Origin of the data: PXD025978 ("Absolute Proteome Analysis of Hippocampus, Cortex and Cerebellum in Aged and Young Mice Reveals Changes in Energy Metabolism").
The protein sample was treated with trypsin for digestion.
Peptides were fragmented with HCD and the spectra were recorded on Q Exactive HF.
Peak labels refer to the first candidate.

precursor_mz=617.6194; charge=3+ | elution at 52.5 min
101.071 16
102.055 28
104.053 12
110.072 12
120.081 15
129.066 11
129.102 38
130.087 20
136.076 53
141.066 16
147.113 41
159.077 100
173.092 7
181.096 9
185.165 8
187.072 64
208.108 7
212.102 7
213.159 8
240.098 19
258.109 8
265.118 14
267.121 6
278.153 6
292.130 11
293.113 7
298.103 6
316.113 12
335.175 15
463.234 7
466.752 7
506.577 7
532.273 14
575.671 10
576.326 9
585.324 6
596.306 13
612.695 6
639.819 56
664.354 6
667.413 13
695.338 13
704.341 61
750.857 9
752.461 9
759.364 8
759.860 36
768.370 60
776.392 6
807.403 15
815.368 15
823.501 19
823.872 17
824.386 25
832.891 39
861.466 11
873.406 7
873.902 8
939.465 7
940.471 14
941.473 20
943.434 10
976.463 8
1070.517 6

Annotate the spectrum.
m/z 147.113: y1 +K
m/z 278.153: y2 +M
m/z 335.175: y3 +G
m/z 463.234: y4 +Q
m/z 776.392: y7 +AEI
m/z 466.752: y8++ +R
m/z 532.273: y9++ +M
m/z 596.306: y10++ +Q
m/z 639.819: y11++ +S
m/z 704.341: y12++ +E
m/z 768.370: y13++ +Q
m/z 832.891: y14++ +E
m/z 187.072: b2 +DA
m/z 316.113: b3 +E
m/z 129.102: y1-H2O
m/z 130.087: y1-NH3
m/z 695.338: y12-H2O++
m/z 759.860: y13-NH3++
m/z 298.103: b3-H2O
m/z 159.077: a2
m/z 240.098: internal EQ-H2O
m/z 258.109: internal EQ
m/z 101.071: immonium Q
m/z 102.055: immonium E
m/z 104.053: immonium M

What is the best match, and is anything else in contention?
DAEQESQMRAEIQGMK
Certainty: secure, 99%

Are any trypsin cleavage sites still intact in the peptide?
The peptide has 1, after R9.

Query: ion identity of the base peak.
m/z 159.077 represents a2, namely the first 2 residues (DA), charge 1+, minus CO.

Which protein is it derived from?
Guided entry of tail-anchored proteins factor 1 (Get1, Q8K0D7), residues 42 to 57.

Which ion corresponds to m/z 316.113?
The peak at m/z 316.113 is the ion b3, which here means the first 3 residues (DAE), charge 1+.